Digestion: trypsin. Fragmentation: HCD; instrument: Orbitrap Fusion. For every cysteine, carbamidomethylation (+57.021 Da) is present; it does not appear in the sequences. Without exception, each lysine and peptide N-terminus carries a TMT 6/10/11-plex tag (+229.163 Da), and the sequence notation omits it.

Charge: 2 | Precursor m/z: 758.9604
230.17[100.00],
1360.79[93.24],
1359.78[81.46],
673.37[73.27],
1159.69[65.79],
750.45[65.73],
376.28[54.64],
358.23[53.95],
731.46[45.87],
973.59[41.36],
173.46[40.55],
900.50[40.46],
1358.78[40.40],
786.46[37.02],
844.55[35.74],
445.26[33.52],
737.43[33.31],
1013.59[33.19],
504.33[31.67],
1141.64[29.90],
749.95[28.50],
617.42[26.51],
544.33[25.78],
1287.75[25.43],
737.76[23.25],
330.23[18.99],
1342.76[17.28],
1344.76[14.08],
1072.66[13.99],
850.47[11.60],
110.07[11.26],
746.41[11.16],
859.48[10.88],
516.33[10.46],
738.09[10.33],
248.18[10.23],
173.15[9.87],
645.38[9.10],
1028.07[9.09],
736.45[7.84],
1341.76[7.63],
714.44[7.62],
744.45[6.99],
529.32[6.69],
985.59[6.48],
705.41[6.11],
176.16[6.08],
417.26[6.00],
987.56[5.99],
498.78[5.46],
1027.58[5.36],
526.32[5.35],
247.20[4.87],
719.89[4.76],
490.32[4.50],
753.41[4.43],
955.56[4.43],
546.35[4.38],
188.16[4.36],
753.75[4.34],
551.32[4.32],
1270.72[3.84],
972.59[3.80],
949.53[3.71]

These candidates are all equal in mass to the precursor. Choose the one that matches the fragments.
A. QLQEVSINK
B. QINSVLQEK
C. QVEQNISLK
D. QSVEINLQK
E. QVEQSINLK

Pick D, QSVEINLQK.

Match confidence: firm
Annotation: 230.17 intact tag; 673.37 b4; 1159.69 y8; 750.45 precursor-NH3++; 376.28 y1; 358.23 b1; 731.46 y4; 973.59 y6; 900.50 b6; 786.46 b5; 844.55 y5; 445.26 b2; 1013.59 b7; 504.33 y2; 1141.64 b8; 749.95 precursor-H2O++; 617.42 y3; 544.33 b3; 330.23 a1; 1072.66 y7; 516.33 a3; 645.38 a4; 714.44 y4-NH3; 985.59 a7; 417.26 a2; 526.32 b3-H2O